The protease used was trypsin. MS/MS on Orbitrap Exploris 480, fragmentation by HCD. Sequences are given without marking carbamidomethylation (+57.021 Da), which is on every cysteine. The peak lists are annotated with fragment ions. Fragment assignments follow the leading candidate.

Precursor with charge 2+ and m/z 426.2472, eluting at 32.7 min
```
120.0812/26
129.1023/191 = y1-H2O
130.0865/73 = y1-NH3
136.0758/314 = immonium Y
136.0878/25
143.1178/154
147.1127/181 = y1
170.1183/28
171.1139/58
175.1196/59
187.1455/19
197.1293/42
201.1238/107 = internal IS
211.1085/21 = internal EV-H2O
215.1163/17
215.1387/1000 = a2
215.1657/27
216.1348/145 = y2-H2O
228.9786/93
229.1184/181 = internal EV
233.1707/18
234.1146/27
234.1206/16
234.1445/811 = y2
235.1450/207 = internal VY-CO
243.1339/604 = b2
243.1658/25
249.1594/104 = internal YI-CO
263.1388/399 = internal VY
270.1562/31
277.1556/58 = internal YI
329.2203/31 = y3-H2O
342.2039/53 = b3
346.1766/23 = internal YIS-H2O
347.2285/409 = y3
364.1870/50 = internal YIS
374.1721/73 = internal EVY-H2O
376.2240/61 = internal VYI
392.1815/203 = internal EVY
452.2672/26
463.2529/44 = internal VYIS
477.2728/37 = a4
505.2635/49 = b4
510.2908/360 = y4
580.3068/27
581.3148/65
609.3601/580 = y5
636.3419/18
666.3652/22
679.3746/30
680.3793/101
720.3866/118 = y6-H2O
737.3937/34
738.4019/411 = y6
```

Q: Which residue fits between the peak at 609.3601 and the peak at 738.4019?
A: Peak-to-peak difference 129.0418; matches glutamate (E), residue mass 129.0426.

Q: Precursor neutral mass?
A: 850.480 Da. Working: subtract the proton mass 1.00728 from the m/z, then multiply by 2.

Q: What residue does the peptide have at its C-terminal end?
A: K, that is, lysine.

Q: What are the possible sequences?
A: LEVYISK - 0.99

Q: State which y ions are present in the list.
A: y1, y2, y3, y4, y5 and y6.

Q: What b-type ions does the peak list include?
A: b2, b3 and b4.

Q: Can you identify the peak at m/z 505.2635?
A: What appears at m/z 505.2635 is b4, namely the first 4 residues (LEVY), charge 1+.